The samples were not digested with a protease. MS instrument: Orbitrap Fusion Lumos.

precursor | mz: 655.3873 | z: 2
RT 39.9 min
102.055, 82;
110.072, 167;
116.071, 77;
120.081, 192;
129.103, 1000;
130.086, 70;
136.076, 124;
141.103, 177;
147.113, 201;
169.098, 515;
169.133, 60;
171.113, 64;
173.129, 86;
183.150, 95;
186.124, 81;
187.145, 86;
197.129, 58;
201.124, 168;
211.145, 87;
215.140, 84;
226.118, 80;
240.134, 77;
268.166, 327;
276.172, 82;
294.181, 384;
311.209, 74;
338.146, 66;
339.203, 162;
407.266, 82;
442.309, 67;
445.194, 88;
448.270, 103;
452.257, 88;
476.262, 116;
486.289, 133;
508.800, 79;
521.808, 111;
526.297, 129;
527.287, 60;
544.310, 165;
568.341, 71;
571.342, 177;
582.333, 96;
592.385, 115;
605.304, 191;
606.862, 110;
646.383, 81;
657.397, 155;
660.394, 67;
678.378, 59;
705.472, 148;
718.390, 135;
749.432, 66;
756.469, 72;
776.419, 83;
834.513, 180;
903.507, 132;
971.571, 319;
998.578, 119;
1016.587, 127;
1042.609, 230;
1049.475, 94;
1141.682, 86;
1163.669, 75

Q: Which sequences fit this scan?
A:
* PAVAHEIGKIFK, probability 99%

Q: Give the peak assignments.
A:
- y1-H2O, 129.10
- b2, 169.10
- y2, 294.18
- b3, 268.17
- y8, 971.57
- y9, 1042.61
- y1, 147.11
- imm F, 120.08
- b6, 605.30
- y7, 834.51
- a2, 141.10
- y10 2+, 571.34
- imm H, 110.07
- b4, 339.20
- y6, 705.47
- b7, 718.39
- y8 2+, 486.29
- b9, 903.51
- b10, 1016.59
- b10-H2O, 998.58
- b5, 476.26
- y5, 592.39
- y9 2+, 521.81
- y11 2+, 606.86
- a5, 448.27
- b11 2+, 582.33
- b9 2+, 452.26
- y10, 1141.68
- y3, 407.27
- imm E, 102.06
- y2-H2O, 276.17
- precursor-H2O 2+, 646.38
- internal GK, 186.12
- b10 2+, 508.80
- b11, 1163.67
- a4, 311.21
- y1-NH3, 130.09
- internal AHE, 338.15
- internal AV, 171.11

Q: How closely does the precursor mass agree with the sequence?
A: The deviation from the calculated m/z of 655.3850 is +3.5 ppm.

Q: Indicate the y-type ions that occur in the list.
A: y1, y2, y3, y5, y6, y7, y8, y9, y10 and y11.

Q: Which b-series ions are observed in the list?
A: b2, b3, b4, b5, b6, b7, b9, b10 and b11.

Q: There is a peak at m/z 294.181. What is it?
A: At m/z 294.181: y2, corresponding to the last 2 residues (FK), charge 1+.